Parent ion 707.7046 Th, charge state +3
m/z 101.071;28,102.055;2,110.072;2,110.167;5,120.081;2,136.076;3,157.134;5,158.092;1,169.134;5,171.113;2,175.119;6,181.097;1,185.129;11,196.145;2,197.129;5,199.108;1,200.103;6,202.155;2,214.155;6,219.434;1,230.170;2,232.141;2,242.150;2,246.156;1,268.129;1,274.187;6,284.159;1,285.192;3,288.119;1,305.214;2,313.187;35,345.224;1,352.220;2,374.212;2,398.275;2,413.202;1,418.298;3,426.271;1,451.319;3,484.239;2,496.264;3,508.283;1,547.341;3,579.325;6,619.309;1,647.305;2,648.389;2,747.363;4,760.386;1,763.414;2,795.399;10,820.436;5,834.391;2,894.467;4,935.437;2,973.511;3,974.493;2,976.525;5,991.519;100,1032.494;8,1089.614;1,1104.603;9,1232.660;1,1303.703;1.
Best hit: [TMTpro]-LETN[Deamidated]GVGLPTSPSSSDVR, very likely, 90%
PTMs: a TMTpro tag on the N-terminus and deamidation on N4 | Error: -0.1 ppm | Bond coverage: 12 of 17 | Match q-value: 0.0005 | Precursor neutral mass: 2120.092 Da
Explained peaks:
m/z 101.071;28 n/a,102.055;2 Imm-E,110.072;2 n/a,110.167;5 n/a,120.081;2 n/a,136.076;3 n/a,157.134;5 n/a,158.092;1 y1-NH3,169.134;5 n/a,171.113;2 n/a,175.119;6 y1,181.097;1 n/a,185.129;11 n/a,196.145;2 n/a,197.129;5 n/a,199.108;1 n/a,200.103;6 n/a,202.155;2 n/a,214.155;6 n/a,219.434;1 n/a,230.170;2 n/a,232.141;2 n/a,242.150;2 n/a,246.156;1 n/a,268.129;1 n/a,274.187;6 y2,284.159;1 n/a,285.192;3 n/a,288.119;1 n/a,305.214;2 intact tag,313.187;35 n/a,345.224;1 n/a,352.220;2 n/a,374.212;2 n/a,398.275;2 n/a,413.202;1 n/a,418.298;3 b1,426.271;1 n/a,451.319;3 n/a,484.239;2 n/a,496.264;3 n/a,508.283;1 n/a,547.341;3 b2,579.325;6 n/a,619.309;1 n/a,647.305;2 n/a,648.389;2 b3,747.363;4 y7,760.386;1 n/a,763.414;2 b4,795.399;10 n/a,820.436;5 b5,834.391;2 y8,894.467;4 n/a,935.437;2 y9,973.511;3 n/a,974.493;2 n/a,976.525;5 b7,991.519;100 n/a,1032.494;8 y10,1089.614;1 b8,1104.603;9 n/a,1232.660;1 n/a,1303.703;1 n/a.

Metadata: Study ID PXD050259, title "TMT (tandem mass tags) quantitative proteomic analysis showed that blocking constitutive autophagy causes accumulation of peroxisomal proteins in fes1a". The origin of the sample is Arabidopsis thaliana. Nine-day-old seedlings were lysed in SDT buffer, digested with trypsin by FASP, and 100 µg peptides per sample were TMT-labelled. The pooled peptides were fractionated and analysed by LC-MS/MS on a Q Exactive HF. Recorded for this sample: material: seedlings; medium: MS solid medium. The enzyme used for digestion was trypsin. Acquisition details: instrument Q Exactive HF, fragmentation HCD.